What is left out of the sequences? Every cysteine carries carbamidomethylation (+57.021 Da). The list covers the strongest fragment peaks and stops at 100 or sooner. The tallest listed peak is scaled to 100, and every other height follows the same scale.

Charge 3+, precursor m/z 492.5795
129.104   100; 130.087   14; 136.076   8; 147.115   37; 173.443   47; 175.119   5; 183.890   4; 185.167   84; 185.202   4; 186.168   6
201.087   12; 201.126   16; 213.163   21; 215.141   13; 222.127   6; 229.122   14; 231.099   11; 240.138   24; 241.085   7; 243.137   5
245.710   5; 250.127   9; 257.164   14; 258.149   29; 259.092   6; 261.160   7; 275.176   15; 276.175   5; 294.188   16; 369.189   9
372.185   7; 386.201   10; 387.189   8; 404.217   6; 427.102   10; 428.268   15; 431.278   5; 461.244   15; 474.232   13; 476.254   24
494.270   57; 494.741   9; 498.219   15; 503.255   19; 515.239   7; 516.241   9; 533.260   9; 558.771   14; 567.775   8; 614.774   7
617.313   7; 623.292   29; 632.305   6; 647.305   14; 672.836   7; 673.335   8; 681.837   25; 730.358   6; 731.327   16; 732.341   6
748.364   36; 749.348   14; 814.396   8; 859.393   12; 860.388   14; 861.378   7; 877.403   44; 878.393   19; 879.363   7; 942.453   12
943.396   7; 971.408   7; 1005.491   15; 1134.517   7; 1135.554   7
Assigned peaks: 147.115 y(1) +K; 275.176 y(2) +Q; 404.217 y(3) +E; 533.260 y(4) +E; 647.305 y(5) +N; 748.364 y(6) +T; 877.403 y(7) +E; 1005.491 y(8) +K; 503.255 y(8)^2+; 1134.517 y(9) +E; 567.775 y(9)^2+; 632.305 y(10)^2+ +E; 681.837 y(11)^2+ +V; 213.163 b(2) +IV; 129.104 y(1)-H2O; 130.087 y(1)-NH3; 257.164 y(2)-H2O; 258.149 y(2)-NH3; 386.201 y(3)-H2O; 387.189 y(3)-NH3; 516.241 y(4)-NH3; 730.358 y(6)-H2O; 731.327 y(6)-NH3; 859.393 y(7)-H2O; 860.388 y(7)-NH3; 494.741 y(8)-NH3^2+; 558.771 y(9)-H2O^2+; 623.292 y(10)-H2O^2+; 672.836 y(11)-H2O^2+; 185.167 a(2); 673.335 y(11)-H2O^2+ M+1
First choice: IVEEKETNEEQK
ID confidence: 0.99
Other contenders: nothing close
Elemental formula: C61H102N16O26
Theoretical neutral mass: 1474.7151 Da
Explained intensity: 55%
Bond coverage: 11 of 11
From protein: Bifunctional protein GlmU (glmU, D5RDF8)
Residues: 149-160
Neutral mass: 1474.717 Da
Order taken from the database: none

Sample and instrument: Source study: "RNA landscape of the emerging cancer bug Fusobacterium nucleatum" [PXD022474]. Taxon: Fusobacterium nucleatum subsp. nucleatum ATCC 23726. Conditions of this sample: strain: ATCC 23726. Enzyme: trypsin. Fragment spectra were generated by HCD and measured on Orbitrap Fusion.